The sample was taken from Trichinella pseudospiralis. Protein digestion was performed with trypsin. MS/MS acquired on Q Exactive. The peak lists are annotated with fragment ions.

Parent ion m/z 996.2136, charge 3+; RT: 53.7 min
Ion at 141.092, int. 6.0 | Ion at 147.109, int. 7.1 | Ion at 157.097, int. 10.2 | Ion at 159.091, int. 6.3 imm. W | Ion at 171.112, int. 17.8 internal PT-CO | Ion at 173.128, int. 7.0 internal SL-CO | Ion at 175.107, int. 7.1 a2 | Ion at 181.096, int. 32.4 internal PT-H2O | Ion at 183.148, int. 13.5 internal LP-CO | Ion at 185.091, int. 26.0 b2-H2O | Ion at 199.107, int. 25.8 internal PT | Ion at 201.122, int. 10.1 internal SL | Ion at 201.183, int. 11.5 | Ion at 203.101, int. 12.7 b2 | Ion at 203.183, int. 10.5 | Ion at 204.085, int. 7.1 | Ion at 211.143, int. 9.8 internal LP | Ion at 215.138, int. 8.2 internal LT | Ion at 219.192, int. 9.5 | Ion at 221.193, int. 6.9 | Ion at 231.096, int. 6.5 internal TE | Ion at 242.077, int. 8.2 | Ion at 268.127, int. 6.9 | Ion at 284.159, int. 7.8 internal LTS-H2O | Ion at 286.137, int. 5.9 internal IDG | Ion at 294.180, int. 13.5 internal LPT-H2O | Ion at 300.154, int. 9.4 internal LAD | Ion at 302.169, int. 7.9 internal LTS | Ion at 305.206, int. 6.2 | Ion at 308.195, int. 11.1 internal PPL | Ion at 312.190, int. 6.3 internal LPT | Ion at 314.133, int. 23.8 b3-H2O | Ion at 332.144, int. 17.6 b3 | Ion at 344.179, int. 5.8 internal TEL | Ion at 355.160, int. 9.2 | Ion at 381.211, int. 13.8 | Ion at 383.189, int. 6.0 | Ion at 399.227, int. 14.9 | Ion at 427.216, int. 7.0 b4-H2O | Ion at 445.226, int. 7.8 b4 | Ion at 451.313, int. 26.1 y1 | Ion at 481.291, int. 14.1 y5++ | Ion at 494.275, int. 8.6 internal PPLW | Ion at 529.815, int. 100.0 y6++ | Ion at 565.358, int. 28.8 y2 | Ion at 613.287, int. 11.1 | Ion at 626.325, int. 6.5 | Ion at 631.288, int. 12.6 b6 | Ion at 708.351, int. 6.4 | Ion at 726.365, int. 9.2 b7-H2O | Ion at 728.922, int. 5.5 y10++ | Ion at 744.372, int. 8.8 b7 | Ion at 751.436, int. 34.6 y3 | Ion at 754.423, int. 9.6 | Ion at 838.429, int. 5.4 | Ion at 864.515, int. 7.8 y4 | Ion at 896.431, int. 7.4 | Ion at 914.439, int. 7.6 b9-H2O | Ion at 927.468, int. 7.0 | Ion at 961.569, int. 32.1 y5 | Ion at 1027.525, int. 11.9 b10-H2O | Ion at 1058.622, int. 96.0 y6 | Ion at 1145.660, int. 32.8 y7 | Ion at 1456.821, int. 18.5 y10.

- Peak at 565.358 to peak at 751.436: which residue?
  The residue matching the gap of 186.078 is tryptophan (W), residue mass 186.079.

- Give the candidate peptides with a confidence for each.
  TTELADLTSLIDGSLPTISPPLWNK[iTRAQ8plex]
Confidence: firm, 99%